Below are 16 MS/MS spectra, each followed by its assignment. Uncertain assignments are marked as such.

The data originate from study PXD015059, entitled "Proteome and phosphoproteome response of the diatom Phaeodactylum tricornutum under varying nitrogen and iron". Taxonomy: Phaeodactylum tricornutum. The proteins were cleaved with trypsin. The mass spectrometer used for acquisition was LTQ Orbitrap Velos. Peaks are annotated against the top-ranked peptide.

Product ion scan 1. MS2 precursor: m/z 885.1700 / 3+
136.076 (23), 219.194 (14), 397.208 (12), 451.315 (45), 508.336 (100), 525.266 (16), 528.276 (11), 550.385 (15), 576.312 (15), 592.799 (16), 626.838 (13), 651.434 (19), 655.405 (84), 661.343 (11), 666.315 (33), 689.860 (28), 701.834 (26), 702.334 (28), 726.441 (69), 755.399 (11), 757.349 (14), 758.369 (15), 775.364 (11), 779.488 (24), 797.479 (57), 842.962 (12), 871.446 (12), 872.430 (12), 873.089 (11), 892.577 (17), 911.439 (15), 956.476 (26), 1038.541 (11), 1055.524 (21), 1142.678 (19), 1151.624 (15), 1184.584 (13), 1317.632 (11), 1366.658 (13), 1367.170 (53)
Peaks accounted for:
y1+	451.315
y2+	550.385
y3+	651.434
y4+	779.488
y5+	892.577
y7+	1142.678
b7+	1038.541
b8+	1151.624
immonium Y	136.076
Interpretation: (+304.21)-VGGYIDEITSGISYLQTVK(+304.21) selected as M+2 - 0.90
Intensity explained: 19%

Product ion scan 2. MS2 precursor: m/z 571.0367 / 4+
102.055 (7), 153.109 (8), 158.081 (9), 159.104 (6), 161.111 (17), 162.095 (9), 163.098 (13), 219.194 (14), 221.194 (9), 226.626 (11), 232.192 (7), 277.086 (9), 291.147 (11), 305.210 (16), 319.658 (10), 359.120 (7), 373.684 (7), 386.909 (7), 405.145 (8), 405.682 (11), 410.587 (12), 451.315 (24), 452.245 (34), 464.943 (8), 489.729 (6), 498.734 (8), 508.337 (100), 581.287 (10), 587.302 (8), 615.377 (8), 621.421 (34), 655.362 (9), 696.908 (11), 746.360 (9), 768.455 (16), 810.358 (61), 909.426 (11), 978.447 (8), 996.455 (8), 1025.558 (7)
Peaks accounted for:
y1+	451.315
y2+	508.337
y3+	621.421
b1+	452.245
b2+	581.287
b5+	810.358
b6+	909.426
b7+	996.455
b5-CH4SO+	746.360
b7-H2O+	978.447
int. EGGD	359.120
immonium E	102.055
whole tag	305.210
Interpretation: (+304.21)-M(+15.99)EGGDVSLMEQM(+31.99)IGK(+304.21) - 0.50; alternatively (+304.21)-M(+15.99)EGGDVSLM(+31.99)EQMIGK(+304.21) - 0.40; alternatively anything else - 0.10
The site of the modification is ambiguous.

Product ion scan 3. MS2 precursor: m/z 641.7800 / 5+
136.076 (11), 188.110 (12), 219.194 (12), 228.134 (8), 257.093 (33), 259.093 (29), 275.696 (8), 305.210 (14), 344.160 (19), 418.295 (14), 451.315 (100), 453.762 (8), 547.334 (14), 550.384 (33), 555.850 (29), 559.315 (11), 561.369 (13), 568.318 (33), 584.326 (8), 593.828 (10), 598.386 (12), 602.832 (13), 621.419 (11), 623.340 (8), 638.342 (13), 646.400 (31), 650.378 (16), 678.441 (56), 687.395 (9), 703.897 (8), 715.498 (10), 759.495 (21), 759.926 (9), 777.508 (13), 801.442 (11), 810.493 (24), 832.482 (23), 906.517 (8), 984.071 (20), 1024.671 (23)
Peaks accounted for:
y1+	451.315
y2+	550.384
y2++	275.696
y3+	621.419
y4+	678.441
y5+	777.508
b1+	418.295
b2+	547.334
b3+	646.400
b4+	759.495
b5+	906.517
b13++	984.071
int. VGA	228.134
immonium Y	136.076
whole tag	305.210
Interpretation: (+304.21)-LEVIM(+15.99)QTSAIAGK(+304.21)PYTVVGAVK(+304.21) selected as M+1 - 0.99
Intensity explained: 48%

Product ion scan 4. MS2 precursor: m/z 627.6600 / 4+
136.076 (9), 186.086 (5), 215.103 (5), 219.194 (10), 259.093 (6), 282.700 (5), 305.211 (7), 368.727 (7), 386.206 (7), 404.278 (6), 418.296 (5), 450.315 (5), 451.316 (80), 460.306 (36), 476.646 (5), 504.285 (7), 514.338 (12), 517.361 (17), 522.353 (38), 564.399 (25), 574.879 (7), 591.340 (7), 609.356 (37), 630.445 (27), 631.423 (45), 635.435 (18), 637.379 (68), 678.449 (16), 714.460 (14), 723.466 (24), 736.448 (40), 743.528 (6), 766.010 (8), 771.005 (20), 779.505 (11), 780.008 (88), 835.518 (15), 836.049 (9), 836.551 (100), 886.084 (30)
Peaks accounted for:
y1+	451.316
y2+	522.353
y3+	637.379
y4+	736.448
y4++	368.727
y5+	835.518
b1+	418.296
b5++	574.879
b6++	631.423
b8++	723.466
b9++	780.008
b10++	836.551
b11++	886.084
b8-H2O++	714.460
b9-H2O++	771.005
int. QG	186.086
int. VD	215.103
whole tag	305.211
Interpretation: (+304.21)-LK(+304.21)IQGIPSLIVVDAK(+304.21) selected as M+1 - 0.99
Intensity explained: 67%

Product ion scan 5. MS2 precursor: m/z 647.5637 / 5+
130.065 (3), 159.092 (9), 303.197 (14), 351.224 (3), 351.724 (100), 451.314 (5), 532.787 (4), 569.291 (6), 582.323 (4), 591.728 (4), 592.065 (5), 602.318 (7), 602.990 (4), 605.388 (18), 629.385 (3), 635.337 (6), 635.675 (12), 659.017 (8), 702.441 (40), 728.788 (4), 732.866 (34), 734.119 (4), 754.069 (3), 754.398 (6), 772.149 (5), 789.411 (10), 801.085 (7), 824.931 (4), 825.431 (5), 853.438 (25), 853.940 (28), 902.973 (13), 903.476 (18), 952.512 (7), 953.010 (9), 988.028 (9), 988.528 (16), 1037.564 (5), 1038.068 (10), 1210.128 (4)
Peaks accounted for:
y1+	451.314
y3+	605.388
y3++	303.197
y4+	702.441
y4++	351.724
b6++	532.787
b7++	582.323
b10++	732.866
b11++	789.411
b12++	824.931
b13++	853.438
b14++	902.973
b15++	952.512
b16++	988.028
b17++	1037.564
immonium W	159.092
b12++ isotope	825.431
b13++ isotope	853.940
b14++ isotope	903.476
b15++ isotope	953.010
b16++ isotope	988.528
b17++ isotope	1038.068
Interpretation: (+304.21)-M(+15.99)LRDEVVADDIAGVVAVWTGIPPGK(+304.21) selected as M+1 - 0.99
Intensity explained: 80%

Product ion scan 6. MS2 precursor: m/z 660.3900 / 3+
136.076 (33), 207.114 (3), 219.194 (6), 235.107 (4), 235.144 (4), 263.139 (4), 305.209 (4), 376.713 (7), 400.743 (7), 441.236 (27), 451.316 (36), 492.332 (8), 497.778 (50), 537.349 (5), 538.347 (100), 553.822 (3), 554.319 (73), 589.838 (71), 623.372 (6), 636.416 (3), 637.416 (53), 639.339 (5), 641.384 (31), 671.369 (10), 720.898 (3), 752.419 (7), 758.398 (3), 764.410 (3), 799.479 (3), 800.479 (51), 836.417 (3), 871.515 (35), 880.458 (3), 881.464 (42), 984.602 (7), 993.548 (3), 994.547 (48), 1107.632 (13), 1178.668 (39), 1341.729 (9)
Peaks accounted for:
y1+	451.316
y2+	538.347
y3+	637.416
y4+	800.479
y4++	400.743
y5+	871.515
y6+	984.602
b3+	639.339
b4+	752.419
b5+	881.464
b6+	994.547
b7+	1107.632
b8+	1178.668
b9+	1341.729
a2+	554.319
int. AY-CO	207.114
int. AY	235.107
int. YV-CO	235.144
int. YV	263.139
immonium Y	136.076
whole tag	305.209
Interpretation: (+304.21)-YNGIEILAYVSK(+304.21) selected as M+1 - 0.99
Intensity explained: 70%

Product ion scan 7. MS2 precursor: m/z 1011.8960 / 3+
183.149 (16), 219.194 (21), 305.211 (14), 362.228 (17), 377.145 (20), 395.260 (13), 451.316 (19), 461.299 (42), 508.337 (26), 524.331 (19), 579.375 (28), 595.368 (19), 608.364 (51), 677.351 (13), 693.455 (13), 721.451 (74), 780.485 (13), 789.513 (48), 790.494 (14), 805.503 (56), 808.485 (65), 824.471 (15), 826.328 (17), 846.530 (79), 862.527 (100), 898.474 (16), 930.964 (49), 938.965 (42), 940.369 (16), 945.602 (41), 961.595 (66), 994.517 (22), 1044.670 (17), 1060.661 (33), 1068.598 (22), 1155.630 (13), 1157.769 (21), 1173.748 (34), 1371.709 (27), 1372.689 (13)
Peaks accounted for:
y1+	451.316
y2+	508.337
y3+	579.375
y5+	805.503
y6+	862.527
y7+	961.595
y8+	1060.661
y9+	1173.748
b1+	362.228
b2+	461.299
b3+	608.364
b4+	721.451
b5+	808.485
b7+	1068.598
b8+	1155.630
b10+	1371.709
a4+	693.455
a5+	780.485
int. FDN	377.145
whole tag	305.211
Interpretation: (+304.21)-GVFISPYSSEFDNILVVGP(+15.99)IAGK(+304.21) - 0.60; alternatively anything else - 0.40

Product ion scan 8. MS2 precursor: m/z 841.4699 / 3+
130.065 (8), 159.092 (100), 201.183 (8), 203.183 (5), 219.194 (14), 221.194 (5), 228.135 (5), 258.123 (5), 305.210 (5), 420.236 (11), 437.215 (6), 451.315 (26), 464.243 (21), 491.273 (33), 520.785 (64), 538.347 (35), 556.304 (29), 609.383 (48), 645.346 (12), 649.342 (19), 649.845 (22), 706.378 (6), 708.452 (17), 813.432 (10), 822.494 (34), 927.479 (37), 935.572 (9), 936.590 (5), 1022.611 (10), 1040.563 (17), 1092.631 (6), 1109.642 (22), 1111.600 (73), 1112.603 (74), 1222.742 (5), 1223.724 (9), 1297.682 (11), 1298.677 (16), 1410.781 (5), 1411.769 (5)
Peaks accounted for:
y1+	451.315
y2+	538.347
y3+	609.383
y4+	708.452
y5+	822.494
y6+	935.572
y7+	1022.611
y8+	1109.642
b1+	420.236
b2+	491.273
b4+	645.346
b6+	813.432
b7+	927.479
b8+	1040.563
b9+	1111.600
b10+	1297.682
int. NI	228.135
int. AW	258.123
int. PGPAN	437.215
immonium W	159.092
whole tag	305.210
b9+ isotope	1112.603
b10+ isotope	1298.677
Interpretation: (+304.21)-DAPGPANIAWLSSLNVASK(+304.21) selected as M+3 - 0.99
Intensity explained: 72%

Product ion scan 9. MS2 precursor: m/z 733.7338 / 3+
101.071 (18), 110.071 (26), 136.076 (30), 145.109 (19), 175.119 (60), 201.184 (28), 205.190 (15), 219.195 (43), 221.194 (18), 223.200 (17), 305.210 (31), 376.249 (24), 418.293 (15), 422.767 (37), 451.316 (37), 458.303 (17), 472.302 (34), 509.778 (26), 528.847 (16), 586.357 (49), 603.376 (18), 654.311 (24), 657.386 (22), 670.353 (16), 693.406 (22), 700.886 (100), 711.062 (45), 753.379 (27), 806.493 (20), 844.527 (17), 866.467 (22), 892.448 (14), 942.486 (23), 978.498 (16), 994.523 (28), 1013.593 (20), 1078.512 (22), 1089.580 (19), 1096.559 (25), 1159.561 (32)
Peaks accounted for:
y1+	175.119
b5+	844.527
b5++	422.767
b6++	472.302
b7++	528.847
b8++	586.357
y8-CH4SO+	892.448
y10-CH4SO+	1078.512
immonium Q	101.071
whole tag	305.210
Interpretation: (+304.21)-RVVGQVLDASSM(+15.99)AFLER selected as M+1 - 0.70; alternatively anything else - 0.30

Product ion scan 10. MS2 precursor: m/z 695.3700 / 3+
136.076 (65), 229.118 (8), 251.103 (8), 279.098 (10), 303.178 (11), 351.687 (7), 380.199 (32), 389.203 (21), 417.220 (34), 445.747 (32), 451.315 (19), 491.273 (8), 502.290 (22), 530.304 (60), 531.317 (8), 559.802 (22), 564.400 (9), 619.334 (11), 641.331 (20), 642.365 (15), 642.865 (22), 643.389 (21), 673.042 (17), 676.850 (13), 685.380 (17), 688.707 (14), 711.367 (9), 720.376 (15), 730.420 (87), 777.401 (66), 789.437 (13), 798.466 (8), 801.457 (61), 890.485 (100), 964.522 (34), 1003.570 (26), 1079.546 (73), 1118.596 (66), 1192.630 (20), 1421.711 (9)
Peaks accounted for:
y3+	303.178
y4+	417.220
y5+	530.304
y6+	643.389
y7+	730.420
y8+	801.457
y9+	964.522
y10+	1079.546
y11+	1192.630
b2+	491.273
b3+	619.334
b4+	720.376
b5+	777.401
b6+	890.485
b7+	1003.570
b8+	1118.596
b11-H2O+	1421.711
precursor-H2O+++	688.707
int. ID	229.118
int. DY-CO	251.103
int. DY	279.098
immonium Y	136.076
Interpretation: (+304.21)-ADQTGLIDYASLLNGAR selected as M+2 - 0.99
Intensity explained: 73%

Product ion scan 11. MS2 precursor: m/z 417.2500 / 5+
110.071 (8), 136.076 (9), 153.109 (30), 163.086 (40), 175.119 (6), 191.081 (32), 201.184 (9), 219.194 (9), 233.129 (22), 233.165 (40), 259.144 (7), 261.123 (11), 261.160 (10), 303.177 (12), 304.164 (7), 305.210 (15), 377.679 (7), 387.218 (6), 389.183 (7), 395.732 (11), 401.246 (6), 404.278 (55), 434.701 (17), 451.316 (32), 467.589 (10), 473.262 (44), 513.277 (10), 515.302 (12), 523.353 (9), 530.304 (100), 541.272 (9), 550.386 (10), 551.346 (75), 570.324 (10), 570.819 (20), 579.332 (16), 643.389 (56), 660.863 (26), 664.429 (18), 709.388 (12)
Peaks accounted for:
y1+	451.316
y2+	550.386
y4++	401.246
y6++	515.302
y7++	579.332
y8++	660.863
y9+++	473.262
b1+	404.278
b2+	551.346
b3+	664.429
b9++	709.388
y7-H2O++	570.324
y7-NH3++	570.819
a2+	523.353
int. PY-CO	233.129
int. FI-CO	233.165
int. PY	261.123
int. FI	261.160
int. PYQ	389.183
immonium H	110.071
immonium Y	136.076
whole tag	305.210
Interpretation: (+304.21)-VFIPYQIDHNVK(+304.21) selected as M+1 - 0.99
Intensity explained: 55%

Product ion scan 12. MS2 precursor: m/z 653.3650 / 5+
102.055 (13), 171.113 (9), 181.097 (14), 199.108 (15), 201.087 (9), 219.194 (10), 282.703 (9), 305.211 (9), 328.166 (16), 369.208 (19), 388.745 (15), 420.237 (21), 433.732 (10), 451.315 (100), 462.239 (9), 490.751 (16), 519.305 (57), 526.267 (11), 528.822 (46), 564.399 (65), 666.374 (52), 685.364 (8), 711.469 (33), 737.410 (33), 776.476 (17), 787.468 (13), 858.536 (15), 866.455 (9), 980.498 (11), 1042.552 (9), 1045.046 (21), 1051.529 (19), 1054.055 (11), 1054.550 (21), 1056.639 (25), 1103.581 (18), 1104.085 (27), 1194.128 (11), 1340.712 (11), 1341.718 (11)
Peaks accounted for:
y1+	451.315
y2+	564.399
y2++	282.703
y3+	711.469
y4+	858.536
y6+	1056.639
y6++	528.822
b1+	420.237
b2+	519.305
b3+	666.374
b4+	737.410
b5+	866.455
b7+	980.498
b8+	1051.529
b18++	1054.055
b19++	1103.581
b18-H2O++	1045.046
b21-NH3++	1194.128
int. PT-CO	171.113
int. PT-H2O	181.097
int. PT	199.108
int. AE	201.087
immonium E	102.055
whole tag	305.211
b18++ isotope	1054.550
b19++ isotope	1104.085
Interpretation: (+304.21)-DVFAEGGALAEISRGDLTVPTFFLK(+304.21) selected as M+1 - 0.99
Intensity explained: 79%

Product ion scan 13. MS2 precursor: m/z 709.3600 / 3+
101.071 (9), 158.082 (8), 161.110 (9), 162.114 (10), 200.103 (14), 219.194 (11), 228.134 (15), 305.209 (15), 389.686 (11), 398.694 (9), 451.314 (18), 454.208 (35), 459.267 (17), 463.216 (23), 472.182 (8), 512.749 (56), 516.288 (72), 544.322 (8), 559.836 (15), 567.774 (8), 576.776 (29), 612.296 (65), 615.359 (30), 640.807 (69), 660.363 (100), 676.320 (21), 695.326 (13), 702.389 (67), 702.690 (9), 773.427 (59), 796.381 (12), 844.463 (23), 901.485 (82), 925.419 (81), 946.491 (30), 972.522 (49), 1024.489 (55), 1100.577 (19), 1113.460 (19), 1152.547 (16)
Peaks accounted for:
y4+	459.267
y5+	516.288
y6+	615.359
y7+	702.389
y8+	773.427
y9+	844.463
y10+	901.485
y11+	972.522
y12+	1100.577
b4+	695.326
b5+	796.381
b6+	925.419
b7+	1024.489
b8+	1152.547
precursor-H2O+++	702.690
int. QA	200.103
int. VQ	228.134
immonium Q	101.071
Interpretation: (+304.21)-GM(+15.99)N(+0.98)ATEVQAGAASVGANVR selected as M+2 - 0.90
Intensity explained: 53%

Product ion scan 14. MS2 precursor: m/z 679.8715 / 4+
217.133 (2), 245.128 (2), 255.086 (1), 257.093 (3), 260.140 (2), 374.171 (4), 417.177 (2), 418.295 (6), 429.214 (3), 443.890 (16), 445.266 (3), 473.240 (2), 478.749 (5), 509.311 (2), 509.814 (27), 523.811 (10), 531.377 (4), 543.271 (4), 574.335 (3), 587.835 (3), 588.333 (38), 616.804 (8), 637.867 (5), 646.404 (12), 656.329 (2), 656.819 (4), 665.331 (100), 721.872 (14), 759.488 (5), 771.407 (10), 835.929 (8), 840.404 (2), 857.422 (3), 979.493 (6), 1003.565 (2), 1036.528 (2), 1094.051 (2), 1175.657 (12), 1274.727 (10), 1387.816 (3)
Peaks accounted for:
y3+	445.266
y7+	857.422
y7++	429.214
y8++	478.749
y9++	543.271
y10++	616.804
y11++	665.331
y11+++	443.890
y12++	721.872
y13++	771.407
y14++	835.929
y17++	979.493
b1+	418.295
b2+	531.377
b3+	646.404
b4+	759.488
b8+	1175.657
b9+	1274.727
b10+	1387.816
y7-NH3+	840.404
y11-H2O++	656.329
y11-NH3++	656.819
int. PF-CO	217.133
int. PF	245.128
int. PFE	374.171
int. GT(-18.01)FE	417.177
int. PFEV	473.240
Interpretation: (+304.21)-LIDLGT(-18.01)FEVIPFEVPAEDRNR - 0.85; alternatively anything else - 0.15
Intensity explained: 72%

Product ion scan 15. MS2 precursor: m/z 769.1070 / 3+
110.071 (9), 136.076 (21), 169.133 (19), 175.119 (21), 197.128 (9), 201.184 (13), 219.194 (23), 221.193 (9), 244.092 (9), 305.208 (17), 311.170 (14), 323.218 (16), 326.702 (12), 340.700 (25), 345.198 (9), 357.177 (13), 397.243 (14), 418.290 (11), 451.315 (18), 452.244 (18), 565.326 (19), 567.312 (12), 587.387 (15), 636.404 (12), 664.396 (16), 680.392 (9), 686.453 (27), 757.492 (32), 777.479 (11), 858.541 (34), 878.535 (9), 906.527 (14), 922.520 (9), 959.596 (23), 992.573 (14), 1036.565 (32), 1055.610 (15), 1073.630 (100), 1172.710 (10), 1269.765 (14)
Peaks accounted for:
y1+	175.119
y5+	587.387
y6+	686.453
y7+	757.492
y8+	858.541
y9+	959.596
y10+	1073.630
y11+	1172.710
b3+	680.392
b5+	922.520
b6+	1036.565
int. PV-CO	169.133
int. PV	197.128
int. EN	244.092
int. NPV	311.170
int. IEN	357.177
Interpretation: (+304.21)-M(+31.99)LVIENPVNTTAVTVLVR - 0.90
Intensity explained: 52%

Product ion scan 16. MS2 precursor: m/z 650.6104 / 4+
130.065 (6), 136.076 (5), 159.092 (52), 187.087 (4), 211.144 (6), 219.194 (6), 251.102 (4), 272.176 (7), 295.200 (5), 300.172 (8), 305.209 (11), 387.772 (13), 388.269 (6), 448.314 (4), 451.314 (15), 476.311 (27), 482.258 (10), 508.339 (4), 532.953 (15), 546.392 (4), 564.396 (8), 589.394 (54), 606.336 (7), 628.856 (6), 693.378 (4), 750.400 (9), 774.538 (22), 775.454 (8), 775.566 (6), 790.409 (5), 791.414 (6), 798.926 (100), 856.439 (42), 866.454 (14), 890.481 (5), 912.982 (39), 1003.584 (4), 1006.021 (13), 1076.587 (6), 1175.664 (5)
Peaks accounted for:
y1+	451.314
y2+	508.339
b5+	791.414
b6+	890.481
immonium W	159.092
whole tag	305.209
Interpretation: (+304.21)-ATQEGVWDPLGLM(+15.99)TLGTGK(+304.21) selected as M+1 - 0.55; alternatively (+304.21)-ATQEGVW(+15.99)DPLGLMTLGTGK(+304.21) selected as M+1 - 0.10; alternatively anything else - 0.35
The site of the modification is ambiguous.